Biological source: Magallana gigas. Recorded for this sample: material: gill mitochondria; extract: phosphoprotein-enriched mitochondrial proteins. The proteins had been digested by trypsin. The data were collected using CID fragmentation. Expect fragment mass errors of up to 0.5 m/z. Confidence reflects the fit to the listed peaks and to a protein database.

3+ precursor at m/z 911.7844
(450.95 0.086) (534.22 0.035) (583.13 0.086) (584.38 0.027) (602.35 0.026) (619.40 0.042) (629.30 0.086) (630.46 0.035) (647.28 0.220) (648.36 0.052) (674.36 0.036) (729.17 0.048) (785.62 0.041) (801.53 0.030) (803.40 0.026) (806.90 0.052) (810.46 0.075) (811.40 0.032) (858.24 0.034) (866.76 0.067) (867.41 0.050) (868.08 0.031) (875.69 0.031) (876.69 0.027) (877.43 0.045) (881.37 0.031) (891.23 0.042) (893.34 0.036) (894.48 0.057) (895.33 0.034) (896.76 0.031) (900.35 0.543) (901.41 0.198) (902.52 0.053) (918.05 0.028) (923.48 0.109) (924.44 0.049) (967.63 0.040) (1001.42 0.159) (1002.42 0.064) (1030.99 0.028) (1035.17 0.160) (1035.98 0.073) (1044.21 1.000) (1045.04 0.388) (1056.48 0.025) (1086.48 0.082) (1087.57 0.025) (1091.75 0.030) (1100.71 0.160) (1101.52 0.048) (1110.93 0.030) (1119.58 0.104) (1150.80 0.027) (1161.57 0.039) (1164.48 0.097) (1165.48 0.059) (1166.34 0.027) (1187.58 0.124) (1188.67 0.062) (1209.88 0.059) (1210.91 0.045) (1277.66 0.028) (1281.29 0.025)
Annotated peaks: 1044.21: y19^2 | 900.35: y8 | 647.28: b6 | 901.41: y8 13C | 1035.17: y19-H2O^2 | 1100.71: y20^2 | 1001.42: y9 | 1164.48: y10 | 583.13: y10^2 | 629.30: b6-H2O | 450.95: y8^2 | 1002.42: y9 13C | 1165.48: y10 13C | 648.36: b6 13C | 674.36: y6 | 630.46: b6-H2O 13C | 534.22: b5 | 1277.66: y11 | 803.40: y7 | 1281.29: y23^2
Best match: ATDM(+15.99)VIPGN(+0.98)GKLELIYTPEGGQEQR
Chance of being right: 90%
Mods: oxidation on M4 and deamidation on N9 | Elemental formula: C117H189N31O42S | Share of listed intensity explained: 57% | Precursor neutral mass: 2732.331 Da | Order not shown by the fragments: A1-T2, D3-V5, P7-L14, G20-R25